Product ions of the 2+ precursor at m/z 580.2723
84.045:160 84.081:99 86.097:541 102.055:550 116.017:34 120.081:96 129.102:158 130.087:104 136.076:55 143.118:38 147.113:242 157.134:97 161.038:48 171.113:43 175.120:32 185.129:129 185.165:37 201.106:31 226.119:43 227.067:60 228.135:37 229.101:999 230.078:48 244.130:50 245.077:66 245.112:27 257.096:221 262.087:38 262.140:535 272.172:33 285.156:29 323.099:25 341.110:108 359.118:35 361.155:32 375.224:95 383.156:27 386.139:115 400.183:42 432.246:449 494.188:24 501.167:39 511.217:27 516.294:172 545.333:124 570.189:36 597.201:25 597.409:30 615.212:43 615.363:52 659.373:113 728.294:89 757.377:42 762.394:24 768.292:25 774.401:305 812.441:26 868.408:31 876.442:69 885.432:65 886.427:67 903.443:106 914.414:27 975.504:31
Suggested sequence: C[+39.9949]LEDNLGIDK
Est. probability: 75%
Not ruled out: -
Neutral mass: 1158.530 Da
Peaks accounted for: Imm-E-H2O = 84.045 | Imm-K-NH3 = 84.081 | Imm-L/I = 86.097 | Imm-E = 102.055 | a1 = 116.017 | y1-H2O = 129.102 | y1-NH3 = 130.087 | internal LG-CO = 143.118 | y1 = 147.113 | internal LG = 171.113 | internal ED-H2O = 227.067 | internal NL = 228.135 | a2 = 229.101 | internal DN = 230.078 | y2-H2O = 244.130 | internal ED = 245.077 | y2-NH3 = 245.112 | b2 = 257.096 | y2 = 262.140 | internal NLG = 285.156 | internal EDN-H2O = 341.110 | internal EDN = 359.118 | y3 = 375.224 | b3 = 386.139 | internal DNLG = 400.183 | y4 = 432.246 | b4 = 501.167 | y5 = 545.333 | b5-H2O = 597.201 | b5 = 615.212 | y6 = 659.373 | b6 = 728.294 | y7-NH3 = 757.377 | b7-NH3 = 768.292 | y7 = 774.401 | y8-H2O = 885.432 | y8 = 903.443

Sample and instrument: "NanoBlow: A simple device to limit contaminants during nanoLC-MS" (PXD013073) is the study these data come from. The analysed material came from Mus musculus. Experimental condition: material: brain tryptic digest; dose: 100 ng peptide injected. The peptides result from digestion with trypsin. Recorded with HCD fragmentation (instrument: Q Exactive).